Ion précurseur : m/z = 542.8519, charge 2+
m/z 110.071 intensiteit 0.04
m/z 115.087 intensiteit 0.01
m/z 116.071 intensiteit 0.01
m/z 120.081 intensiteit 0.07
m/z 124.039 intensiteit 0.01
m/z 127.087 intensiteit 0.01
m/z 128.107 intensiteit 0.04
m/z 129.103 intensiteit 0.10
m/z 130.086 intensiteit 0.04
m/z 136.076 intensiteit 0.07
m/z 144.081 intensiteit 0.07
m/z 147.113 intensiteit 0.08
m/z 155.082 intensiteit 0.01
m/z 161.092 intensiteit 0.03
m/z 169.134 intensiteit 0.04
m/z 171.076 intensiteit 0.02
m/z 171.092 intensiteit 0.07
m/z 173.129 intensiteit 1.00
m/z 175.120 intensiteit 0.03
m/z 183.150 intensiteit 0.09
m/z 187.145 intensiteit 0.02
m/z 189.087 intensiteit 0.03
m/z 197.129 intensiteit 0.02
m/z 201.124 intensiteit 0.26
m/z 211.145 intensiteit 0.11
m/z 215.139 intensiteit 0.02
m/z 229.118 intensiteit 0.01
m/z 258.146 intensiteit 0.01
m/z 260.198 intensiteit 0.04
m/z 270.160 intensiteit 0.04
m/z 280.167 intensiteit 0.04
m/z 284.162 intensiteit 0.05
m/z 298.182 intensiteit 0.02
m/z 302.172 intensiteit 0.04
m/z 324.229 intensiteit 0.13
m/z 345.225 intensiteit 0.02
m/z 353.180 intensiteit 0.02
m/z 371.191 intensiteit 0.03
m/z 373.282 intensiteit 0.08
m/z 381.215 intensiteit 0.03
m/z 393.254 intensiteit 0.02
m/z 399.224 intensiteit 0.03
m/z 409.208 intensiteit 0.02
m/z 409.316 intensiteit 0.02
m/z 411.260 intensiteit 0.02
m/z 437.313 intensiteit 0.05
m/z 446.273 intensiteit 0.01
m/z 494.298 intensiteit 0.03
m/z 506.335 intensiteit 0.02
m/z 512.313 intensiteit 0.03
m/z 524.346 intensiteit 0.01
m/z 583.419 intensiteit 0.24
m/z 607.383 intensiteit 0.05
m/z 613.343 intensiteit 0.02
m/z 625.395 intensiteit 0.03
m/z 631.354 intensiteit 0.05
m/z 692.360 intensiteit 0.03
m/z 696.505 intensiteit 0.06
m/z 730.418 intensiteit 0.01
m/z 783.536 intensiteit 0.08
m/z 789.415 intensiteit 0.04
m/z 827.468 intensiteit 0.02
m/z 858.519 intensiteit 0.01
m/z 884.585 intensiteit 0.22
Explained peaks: 129.103 y1-18 | 130.086 y1-17 | 147.113 y1 | 161.092 internal-TS-28 | 171.076 internal-TS-18 | 173.129 a2 | 183.150 internal-LP-28 | 187.145 internal-IT-28 | 189.087 internal-TS | 197.129 internal-IT-18 | 201.124 b2 | 211.145 internal-LP | 215.139 internal-IT | 260.198 y2 | 284.162 b3-18 | 302.172 b3 | 324.229 internal-LPI | 371.191 b4-18 | 373.282 y3 | 399.224 internal-TSLP | 411.260 internal-SLPI | 437.313 internal-LPIL | 583.419 y5 | 696.505 y6 | 783.536 y7 | 884.585 y8
Ranked matches: {"SITSLPILLK": "confident, 99%"}
Mods: none; Elemental formula: C51H93N11O14; Theoretical neutral mass: 1083.6903 Da; Mass error: -1.0 ppm; Matched intensity: 72%; Bond coverage: 7 of 9; Measured neutral mass: 1083.689 Da; Stretches of unproven order: S1-I2, P6-I7

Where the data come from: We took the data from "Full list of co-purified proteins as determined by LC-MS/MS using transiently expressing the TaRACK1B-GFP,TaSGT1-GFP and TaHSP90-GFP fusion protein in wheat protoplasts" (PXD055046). Sample origin: Triticum aestivum. The sample: material: protoplasts; genotype: transient expression of TaSGT1-GFP; treatment: bait TaSGT1-GFP; time: 16 h after transfection; extract: immunoprecipitation eluate. Protein digestion was performed with trypsin. Fragmentation was done with HCD.